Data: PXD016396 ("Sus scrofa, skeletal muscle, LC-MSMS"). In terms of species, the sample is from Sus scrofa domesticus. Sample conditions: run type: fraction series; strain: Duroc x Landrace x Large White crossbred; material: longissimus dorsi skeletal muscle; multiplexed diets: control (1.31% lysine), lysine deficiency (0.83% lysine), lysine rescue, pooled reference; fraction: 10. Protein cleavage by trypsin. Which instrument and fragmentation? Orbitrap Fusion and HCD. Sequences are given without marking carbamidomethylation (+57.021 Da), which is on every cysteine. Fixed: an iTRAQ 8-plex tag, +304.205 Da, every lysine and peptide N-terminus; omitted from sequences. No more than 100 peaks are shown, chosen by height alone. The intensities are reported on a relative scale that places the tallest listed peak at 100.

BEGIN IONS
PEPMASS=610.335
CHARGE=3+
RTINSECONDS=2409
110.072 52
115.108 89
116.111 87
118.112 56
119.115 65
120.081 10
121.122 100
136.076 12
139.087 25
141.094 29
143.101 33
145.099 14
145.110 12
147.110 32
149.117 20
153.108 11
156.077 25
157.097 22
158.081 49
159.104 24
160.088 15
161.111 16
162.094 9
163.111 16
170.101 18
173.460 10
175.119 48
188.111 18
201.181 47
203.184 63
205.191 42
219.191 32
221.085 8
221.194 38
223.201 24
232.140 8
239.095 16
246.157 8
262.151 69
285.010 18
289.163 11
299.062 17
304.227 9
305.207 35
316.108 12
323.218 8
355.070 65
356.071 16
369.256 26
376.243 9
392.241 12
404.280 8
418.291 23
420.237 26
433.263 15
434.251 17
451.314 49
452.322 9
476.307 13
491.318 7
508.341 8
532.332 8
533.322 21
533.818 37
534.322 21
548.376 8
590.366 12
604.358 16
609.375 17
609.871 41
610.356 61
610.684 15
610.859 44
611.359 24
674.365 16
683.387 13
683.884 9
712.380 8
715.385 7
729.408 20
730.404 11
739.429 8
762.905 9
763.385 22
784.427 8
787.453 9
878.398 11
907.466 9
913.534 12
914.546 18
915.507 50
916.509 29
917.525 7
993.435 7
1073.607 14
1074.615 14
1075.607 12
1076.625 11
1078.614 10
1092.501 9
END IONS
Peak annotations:
tag reporter: 115.108
tag reporter: 116.111
tag reporter: 118.112
tag reporter: 119.115
tag reporter: 121.122
y(1)+: 175.119
y(2)+: 262.151
b(1)++: 369.256
b(3)++: 476.307
b(4)++: 533.818
b(4)++ M+1: 534.322
b(5)++: 590.366
y(6)+: 763.385
b(8)++: 784.427
y(7)+: 878.398
y(8)+: 993.435
y(9)+: 1092.501
Peptide call: KVDDIICDSR
ID confidence: firm, 99%
Elemental formula: C63[13C]14H133N21[15N]2O25S; Bond coverage: 7 of 9; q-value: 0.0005; Measured neutral mass: 1827.983 Da; Residues the ladder does not order: I6-D8